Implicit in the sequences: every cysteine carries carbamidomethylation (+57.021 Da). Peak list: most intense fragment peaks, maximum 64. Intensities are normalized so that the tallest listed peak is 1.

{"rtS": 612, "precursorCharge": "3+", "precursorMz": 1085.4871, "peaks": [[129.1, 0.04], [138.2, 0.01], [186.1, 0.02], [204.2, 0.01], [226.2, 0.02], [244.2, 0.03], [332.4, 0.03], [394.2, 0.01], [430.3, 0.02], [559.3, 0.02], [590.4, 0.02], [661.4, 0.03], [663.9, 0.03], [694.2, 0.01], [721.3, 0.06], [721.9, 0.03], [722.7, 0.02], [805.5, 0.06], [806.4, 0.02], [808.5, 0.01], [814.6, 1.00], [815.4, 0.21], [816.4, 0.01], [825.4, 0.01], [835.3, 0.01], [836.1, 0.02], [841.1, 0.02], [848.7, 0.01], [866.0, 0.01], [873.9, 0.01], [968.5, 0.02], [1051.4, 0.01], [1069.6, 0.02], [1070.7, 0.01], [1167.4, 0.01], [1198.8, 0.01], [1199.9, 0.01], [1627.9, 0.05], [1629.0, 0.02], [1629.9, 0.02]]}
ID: QAATECM[+15.9949]CNM[+15.9949]VLHKEVQERFLADGNDR (confidence 60%) or anything else (confidence 40%)
Observed mass: 3253.439 Da
Ion assignments:
661.4 → b6
721.3 → b12++

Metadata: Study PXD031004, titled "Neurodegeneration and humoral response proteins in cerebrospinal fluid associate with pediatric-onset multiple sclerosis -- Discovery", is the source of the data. Origin (species): Homo sapiens. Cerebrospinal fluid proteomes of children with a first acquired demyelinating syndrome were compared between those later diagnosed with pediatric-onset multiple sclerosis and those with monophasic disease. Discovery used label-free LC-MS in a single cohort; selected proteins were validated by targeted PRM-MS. Sample conditions: material: cerebrospinal fluid; time: first demyelinating attack. Cleavage enzyme: trypsin. Data were collected on Orbitrap Fusion. Low-resolution MS/MS; allow 0.5 m/z on fragment masses.